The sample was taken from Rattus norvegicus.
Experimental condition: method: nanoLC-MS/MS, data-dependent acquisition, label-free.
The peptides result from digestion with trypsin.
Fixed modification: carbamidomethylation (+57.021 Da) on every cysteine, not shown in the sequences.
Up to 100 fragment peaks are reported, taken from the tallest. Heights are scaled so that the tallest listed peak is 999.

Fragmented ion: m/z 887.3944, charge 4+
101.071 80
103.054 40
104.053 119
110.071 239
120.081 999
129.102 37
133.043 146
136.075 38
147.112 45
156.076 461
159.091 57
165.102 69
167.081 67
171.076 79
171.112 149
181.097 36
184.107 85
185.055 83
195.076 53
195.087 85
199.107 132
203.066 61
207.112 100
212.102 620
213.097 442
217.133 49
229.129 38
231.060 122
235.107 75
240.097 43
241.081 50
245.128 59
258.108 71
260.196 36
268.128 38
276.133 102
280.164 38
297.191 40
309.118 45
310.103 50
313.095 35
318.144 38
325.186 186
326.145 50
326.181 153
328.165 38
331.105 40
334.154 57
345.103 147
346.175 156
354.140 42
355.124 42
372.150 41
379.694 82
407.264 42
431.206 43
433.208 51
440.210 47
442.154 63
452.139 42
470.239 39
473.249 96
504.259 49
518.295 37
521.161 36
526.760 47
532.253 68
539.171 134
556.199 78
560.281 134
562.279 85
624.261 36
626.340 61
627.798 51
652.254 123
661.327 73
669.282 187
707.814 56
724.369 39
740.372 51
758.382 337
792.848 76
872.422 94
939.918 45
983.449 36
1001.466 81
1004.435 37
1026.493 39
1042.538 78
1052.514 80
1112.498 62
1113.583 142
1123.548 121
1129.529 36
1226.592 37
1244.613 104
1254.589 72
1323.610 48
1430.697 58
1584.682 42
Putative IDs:
1) DDNPNLPPFQRPEAEAMCTSFQENPTSFLGH | high, 99%
Formula: C153H224N42O52S2
Precursor error: -3.7 ppm
Bond coverage: 15 of 30
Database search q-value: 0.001
Peptide ends: one end was not made by the enzyme
Stretches of unproven order: P7-F21
Annotated peaks:
156.076,y1
213.097,y2
326.181,y3
473.249,y4
560.281,y5
661.327,y6
758.382,y7
379.694,y7++
872.422,y8
1001.466,y9
1129.529,y10
231.060,b2
345.103,b3
442.154,b4
556.199,b5
669.282,b6
195.087,y2-H2O
740.372,y7-H2O
983.449,y9-H2O
1112.498,y10-NH3
539.171,b5-NH3
652.254,b6-NH3
203.066,a2
171.112,internal LG
181.097,internal PT-H2O
184.107,internal NP-CO
199.107,internal PT
207.112,internal SF-CO
212.102,internal NP
217.133,internal PF-CO
235.107,internal SF
240.097,internal QE-H2O
245.128,internal PF
258.108,internal QE
276.133,internal FQ
325.186,internal PNL
326.145,internal NPN
354.140,internal QEN-H2O
372.150,internal QEN
433.208,internal PTSF
470.239,internal PPFQ
626.340,internal PPFQR
101.071,imm Q
104.053,imm M
110.071,imm H
120.081,imm F
133.043,imm C(cam)